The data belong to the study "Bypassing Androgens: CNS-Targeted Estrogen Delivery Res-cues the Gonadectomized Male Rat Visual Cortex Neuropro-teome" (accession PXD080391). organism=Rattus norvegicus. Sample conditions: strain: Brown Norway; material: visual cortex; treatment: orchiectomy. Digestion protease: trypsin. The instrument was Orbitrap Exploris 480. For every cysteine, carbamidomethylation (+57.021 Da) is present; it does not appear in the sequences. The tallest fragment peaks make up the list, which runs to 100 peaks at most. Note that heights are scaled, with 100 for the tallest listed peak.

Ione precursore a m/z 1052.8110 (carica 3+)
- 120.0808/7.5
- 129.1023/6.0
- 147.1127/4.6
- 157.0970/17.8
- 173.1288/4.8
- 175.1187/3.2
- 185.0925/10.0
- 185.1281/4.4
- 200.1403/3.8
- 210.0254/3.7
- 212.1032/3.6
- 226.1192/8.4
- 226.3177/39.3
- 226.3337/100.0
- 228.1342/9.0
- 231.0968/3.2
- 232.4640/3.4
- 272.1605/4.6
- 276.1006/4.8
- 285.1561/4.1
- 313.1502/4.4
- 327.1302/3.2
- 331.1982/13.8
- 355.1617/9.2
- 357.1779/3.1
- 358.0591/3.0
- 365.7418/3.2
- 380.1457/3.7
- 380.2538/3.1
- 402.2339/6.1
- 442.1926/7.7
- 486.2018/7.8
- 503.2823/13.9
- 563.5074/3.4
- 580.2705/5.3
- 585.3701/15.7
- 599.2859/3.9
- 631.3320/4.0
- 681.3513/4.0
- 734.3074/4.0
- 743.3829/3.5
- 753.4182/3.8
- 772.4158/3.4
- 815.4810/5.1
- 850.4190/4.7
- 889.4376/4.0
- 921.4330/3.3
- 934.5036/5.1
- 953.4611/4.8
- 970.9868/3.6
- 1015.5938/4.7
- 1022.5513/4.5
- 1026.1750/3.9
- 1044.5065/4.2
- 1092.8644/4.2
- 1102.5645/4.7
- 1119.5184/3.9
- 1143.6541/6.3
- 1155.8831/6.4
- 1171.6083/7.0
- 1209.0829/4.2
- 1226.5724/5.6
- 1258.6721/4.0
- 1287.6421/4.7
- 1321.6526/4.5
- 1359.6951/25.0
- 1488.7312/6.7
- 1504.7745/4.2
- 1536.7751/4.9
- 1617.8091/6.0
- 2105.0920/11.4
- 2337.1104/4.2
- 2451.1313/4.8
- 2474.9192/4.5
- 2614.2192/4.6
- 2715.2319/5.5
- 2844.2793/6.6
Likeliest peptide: SPQETYDVYCYVDHLDGDVFHITAPSK (confidence 90%)
Modifications: only the fixed ones | Formula: C141H202N34O47S | Bonds covered: 11 of 26 | Protein: Versican core protein (Fragments) (Vcan, Q9ERB4) | Position in protein: 234-260 | Organism: Rattus norvegicus | Measured neutral mass: 3155.411 Da | Order not fixed by the main ion series: S1-P2, T5-Y6, D7-D13, H14-D16, G17-F20, H21-I22, P25-S26
Fragment matches: y_1 at 147.1127, y_3 at 331.1982, y_4 at 402.2339, y_5 at 503.2823, y_7 at 753.4182, y_11 at 1171.6083, y_14 at 1536.7751, y_21 at 2451.1313, y_23 at 2715.2319, y_24 at 2844.2793, b_2 at 185.0925, b_3 at 313.1502, b_4 at 442.1926, y_1-H2O at 129.1023, a_2 at 157.0970, a_3 at 285.1561, internal PQE at 355.1617, internal TAPS at 357.1779, internal TYD at 380.1457, Imm-F at 120.0808